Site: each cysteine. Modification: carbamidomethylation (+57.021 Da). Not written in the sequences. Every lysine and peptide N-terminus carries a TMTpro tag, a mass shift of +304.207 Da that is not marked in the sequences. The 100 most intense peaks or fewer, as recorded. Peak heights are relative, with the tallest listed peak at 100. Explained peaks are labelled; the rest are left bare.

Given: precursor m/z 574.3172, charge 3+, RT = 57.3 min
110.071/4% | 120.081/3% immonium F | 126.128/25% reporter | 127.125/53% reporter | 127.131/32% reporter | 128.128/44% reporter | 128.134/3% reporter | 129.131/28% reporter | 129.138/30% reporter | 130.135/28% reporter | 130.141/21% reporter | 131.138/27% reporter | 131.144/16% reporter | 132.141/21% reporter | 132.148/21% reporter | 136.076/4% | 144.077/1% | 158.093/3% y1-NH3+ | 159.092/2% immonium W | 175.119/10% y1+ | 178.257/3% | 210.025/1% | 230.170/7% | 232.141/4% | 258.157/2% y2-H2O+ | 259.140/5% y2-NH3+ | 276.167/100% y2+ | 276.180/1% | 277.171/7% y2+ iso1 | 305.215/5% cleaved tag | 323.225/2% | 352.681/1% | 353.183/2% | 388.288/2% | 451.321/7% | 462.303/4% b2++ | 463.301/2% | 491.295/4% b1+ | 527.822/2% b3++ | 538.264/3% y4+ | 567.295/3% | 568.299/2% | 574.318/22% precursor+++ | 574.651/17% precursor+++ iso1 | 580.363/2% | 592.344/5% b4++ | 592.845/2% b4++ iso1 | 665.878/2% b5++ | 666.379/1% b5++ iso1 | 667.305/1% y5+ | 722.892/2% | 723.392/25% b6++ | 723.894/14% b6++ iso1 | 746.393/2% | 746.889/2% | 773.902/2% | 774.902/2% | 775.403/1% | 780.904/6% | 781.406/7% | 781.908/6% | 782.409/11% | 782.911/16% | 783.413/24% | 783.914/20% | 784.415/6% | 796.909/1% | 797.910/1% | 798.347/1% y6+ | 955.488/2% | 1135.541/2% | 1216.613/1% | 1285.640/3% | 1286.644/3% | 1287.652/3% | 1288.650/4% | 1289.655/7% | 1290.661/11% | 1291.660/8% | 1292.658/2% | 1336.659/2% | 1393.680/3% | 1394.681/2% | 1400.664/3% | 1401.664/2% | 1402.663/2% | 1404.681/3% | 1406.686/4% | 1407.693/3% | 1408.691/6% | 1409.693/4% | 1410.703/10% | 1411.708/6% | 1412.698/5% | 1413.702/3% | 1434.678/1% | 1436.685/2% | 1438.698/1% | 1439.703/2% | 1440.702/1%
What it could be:
1. WKMEFDTR (0.99)
Modifications: only the fixed ones | Theoretical neutral mass: 1719.9264 Da | Mass error: +2.0 ppm | Bond coverage: 7 of 7 | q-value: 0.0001 | Protein match: NADH dehydrogenase [ubiquinone] iron-sulfur protein 4, mitochondrial (Ndufs4, Q9CXZ1) | Position in protein: 97-104 | Residues the ladder does not order: none

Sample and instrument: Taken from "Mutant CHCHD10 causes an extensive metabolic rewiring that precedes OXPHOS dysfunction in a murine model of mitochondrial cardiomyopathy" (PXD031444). Species sampled: Mus musculus. The sample: material: heart. The proteins were cleaved with trypsin. Fragmentation was carried out by HCD, with Orbitrap Fusion Lumos as the instrument.